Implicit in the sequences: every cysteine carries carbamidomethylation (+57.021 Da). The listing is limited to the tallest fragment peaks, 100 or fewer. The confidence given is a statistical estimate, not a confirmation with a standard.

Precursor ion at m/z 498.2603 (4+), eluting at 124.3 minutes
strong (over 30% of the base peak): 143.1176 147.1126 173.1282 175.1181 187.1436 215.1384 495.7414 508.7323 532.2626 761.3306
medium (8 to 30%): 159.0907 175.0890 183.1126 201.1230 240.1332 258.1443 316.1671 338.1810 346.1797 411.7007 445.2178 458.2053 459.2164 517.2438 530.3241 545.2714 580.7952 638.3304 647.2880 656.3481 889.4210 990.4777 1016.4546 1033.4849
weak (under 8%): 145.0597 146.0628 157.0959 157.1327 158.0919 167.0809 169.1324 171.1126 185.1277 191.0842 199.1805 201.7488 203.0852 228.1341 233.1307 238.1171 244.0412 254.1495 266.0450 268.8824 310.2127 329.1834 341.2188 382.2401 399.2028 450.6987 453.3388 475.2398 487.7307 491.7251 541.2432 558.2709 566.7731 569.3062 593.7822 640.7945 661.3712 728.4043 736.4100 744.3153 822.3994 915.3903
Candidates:
* [Carbamyl]-TLMALGSLAVTKNDGHYR, secure, 98%
Molecular formula: C85H140N26O27S; Calculated monoisotopic mass: 1989.0102 Da; Precursor mass error: +1.0 ppm; Matched intensity: 39%; Source protein: Transgelin (TAGLN, Q01995); Residues: 129-146; Organism: Homo sapiens; Order not shown by the fragments: M3-L8
Peak annotations: b1 at 145.0597; y1-NH3 at 158.0919; y1 at 175.1181; b2-H2O at 240.1332; b2 at 258.1443; int. LMA at 316.1671; int. ALGS at 329.1834; y2 at 338.1810; y7++ at 445.2178; int. TKND at 459.2164; y3 at 475.2398; y8++ at 495.7414; y4 at 532.2626; y9++ at 545.2714; y10++ at 580.7952; y5 at 647.2880; y6-NH3 at 744.3153; y6 at 761.3306; y7 at 889.4210; y8 at 990.4777

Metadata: The origin of the sample is Homo sapiens. Experimental condition: material: saphenous vein tissue; clinical group: normal saphenous vein; extract: 0.5 M NaCl extract. Enzymatic digestion was performed using trypsin. The experiment used HCD for fragmentation.